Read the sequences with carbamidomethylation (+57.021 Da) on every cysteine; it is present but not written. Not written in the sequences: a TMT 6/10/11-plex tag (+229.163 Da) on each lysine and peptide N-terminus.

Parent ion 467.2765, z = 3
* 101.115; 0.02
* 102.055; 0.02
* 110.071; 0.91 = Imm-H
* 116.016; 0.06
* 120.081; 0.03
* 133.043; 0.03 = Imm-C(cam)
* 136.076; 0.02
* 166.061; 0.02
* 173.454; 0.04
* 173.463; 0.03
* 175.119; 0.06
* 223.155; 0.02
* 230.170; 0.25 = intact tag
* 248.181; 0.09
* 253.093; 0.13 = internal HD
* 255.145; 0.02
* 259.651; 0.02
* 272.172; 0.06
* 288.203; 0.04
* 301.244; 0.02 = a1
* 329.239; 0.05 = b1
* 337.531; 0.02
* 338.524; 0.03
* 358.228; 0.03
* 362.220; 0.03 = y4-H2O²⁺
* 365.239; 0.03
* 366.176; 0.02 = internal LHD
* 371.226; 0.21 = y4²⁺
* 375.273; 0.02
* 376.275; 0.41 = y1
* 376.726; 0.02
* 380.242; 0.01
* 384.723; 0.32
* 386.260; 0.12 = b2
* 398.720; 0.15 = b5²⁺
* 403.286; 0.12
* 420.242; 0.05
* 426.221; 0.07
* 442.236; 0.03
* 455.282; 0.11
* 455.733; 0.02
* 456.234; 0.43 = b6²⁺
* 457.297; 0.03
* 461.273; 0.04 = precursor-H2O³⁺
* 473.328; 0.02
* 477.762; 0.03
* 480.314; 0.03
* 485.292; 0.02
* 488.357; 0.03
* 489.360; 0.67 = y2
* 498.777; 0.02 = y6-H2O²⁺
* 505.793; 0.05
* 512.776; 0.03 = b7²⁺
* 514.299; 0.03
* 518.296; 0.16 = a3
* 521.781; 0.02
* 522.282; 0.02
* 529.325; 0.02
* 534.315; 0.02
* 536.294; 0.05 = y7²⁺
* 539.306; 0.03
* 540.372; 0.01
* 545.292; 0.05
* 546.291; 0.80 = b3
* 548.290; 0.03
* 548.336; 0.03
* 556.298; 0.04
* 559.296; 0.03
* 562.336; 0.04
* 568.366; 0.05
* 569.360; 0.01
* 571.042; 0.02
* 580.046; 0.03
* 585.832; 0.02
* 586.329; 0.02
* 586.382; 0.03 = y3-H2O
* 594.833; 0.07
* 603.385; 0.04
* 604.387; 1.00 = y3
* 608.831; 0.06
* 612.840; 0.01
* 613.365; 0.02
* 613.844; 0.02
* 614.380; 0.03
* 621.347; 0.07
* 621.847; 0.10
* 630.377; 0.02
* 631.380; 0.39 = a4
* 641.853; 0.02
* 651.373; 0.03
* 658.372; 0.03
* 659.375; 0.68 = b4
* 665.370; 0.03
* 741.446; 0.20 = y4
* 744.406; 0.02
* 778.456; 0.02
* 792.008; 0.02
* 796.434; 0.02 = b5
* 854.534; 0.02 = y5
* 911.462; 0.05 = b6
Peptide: VGCLHDLK
ID confidence: confident, 99%
PTMs: only the fixed ones
Calculated monoisotopic mass: 1398.8059 Da
Precursor error: +1.3 ppm
Matched intensity: 72%
Bond coverage: 7 of 7
Taxon: Homo sapiens
Neutral mass: 1398.808 Da

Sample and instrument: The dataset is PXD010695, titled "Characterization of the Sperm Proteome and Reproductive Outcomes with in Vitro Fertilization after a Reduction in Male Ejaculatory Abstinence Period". Source species: Homo sapiens. The sample: material: sperm from semen; clinical group: normal. Protease for the digest: trypsin. Instrument = Orbitrap Fusion; fragmentation = HCD.